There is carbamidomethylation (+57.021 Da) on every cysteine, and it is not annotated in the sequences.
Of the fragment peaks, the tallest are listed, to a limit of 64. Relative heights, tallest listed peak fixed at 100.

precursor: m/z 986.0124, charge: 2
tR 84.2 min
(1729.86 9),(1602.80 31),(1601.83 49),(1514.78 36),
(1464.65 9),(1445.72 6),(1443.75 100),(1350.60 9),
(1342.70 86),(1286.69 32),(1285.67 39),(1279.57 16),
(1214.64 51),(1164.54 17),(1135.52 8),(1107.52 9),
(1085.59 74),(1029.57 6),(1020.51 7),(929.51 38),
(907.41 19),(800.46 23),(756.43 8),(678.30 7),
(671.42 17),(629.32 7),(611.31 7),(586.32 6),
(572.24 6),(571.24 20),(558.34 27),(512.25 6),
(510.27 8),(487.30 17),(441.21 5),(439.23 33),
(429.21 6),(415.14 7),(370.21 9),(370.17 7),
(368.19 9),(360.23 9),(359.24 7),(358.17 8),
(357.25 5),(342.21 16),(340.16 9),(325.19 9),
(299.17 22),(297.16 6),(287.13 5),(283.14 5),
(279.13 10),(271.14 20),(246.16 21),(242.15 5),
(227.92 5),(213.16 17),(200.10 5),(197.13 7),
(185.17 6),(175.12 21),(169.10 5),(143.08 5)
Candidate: AAVGASATGAEGVEELAQIAR
Assignment confidence: 0.99
Mods: none; Molecular formula: C82H139N25O31; Calculated monoisotopic mass: 1970.0069 Da; Precursor error: +1.7 ppm; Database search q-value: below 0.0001; Protein: Histidine--tRNA ligase (hisS, A1B3C5); Species: Paracoccus denitrificans; Observed mass: 1970.010 Da; Order not shown by the fragments: G12-V13
Matched peaks:
143.08 → b2
175.12 → y1
200.10 → AQ internal
242.15 → b3
246.16 → y2
287.13 → GASA internal
299.17 → b4
342.21 → y3-NH3
359.24 → y3
370.21 → b5
439.23 → b6-H2O
487.30 → y4
510.27 → b7-H2O
558.34 → y5
611.31 → b8-H2O
629.32 → b8
671.42 → y6
800.46 → y7
929.51 → y8
1085.59 → y10
1214.64 → y11
1285.67 → y12
1342.70 → y13
1443.75 → y14
1514.78 → y15
1601.83 → y16
1729.86 → y18
Likely co-fragmented peptide: LVFFNADGSLSAACGNATR (2+, m/z 985.97): b2 213.16, b3 360.23, y6 678.30, y9 907.41, y11 1107.52, y12 1164.54, y13 1279.57, y15 1464.65

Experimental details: Sample origin: Paracoccus denitrificans PD1222. Recorded for this sample: strain: PD1222; material: cells; time: mid-exponential phase; extract: SDS lysate, tryptic peptides (SP3). enzyme=trypsin. Mass spectrometer: Q Exactive.